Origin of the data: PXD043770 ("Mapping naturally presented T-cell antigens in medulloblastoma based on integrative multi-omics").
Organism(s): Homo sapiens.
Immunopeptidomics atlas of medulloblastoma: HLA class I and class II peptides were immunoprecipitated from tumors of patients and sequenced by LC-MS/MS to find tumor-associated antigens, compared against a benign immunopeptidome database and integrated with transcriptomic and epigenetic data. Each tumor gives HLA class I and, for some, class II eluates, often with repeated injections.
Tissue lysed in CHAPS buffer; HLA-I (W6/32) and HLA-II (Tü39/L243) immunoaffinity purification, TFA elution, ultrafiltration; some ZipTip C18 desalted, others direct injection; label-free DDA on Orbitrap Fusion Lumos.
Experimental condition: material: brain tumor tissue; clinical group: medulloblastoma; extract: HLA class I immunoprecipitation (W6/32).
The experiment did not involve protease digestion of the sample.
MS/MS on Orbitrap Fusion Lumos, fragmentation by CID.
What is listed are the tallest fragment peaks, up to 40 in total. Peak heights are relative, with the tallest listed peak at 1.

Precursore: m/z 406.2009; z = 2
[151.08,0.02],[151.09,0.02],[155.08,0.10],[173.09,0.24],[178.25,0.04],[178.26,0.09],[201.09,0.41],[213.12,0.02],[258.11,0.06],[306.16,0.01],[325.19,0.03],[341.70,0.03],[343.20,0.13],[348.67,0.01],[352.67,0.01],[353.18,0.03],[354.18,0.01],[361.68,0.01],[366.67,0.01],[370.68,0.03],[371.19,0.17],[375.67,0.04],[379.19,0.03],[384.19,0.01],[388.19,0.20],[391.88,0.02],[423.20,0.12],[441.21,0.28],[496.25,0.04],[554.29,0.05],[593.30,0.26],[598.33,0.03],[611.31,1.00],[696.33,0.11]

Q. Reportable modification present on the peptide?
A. No reportable modification.

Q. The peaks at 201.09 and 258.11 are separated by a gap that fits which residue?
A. It works out to 57.02, which fits glycine (G) (residue mass 57.02).

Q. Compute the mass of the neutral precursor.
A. Neutral mass = 2 × (m/z − 1.00728) = 810.387 Da.

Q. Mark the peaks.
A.
354.18 y3
441.21 y4
554.29 y5
611.31 y6
306.16 y6^2
370.68 y7^2
201.09 b2
258.11 b3
371.19 b4
696.33 b7
348.67 b7^2
423.20 y4-H2O
593.30 y6-H2O
361.68 y7-H2O^2
353.18 b4-H2O
173.09 a2
343.20 a4

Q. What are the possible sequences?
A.
  AEGLSHTP - confident

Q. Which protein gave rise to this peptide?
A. E3 ubiquitin-protein ligase pellino homolog 1 (PELI1, Q96FA3), residues 256 to 263.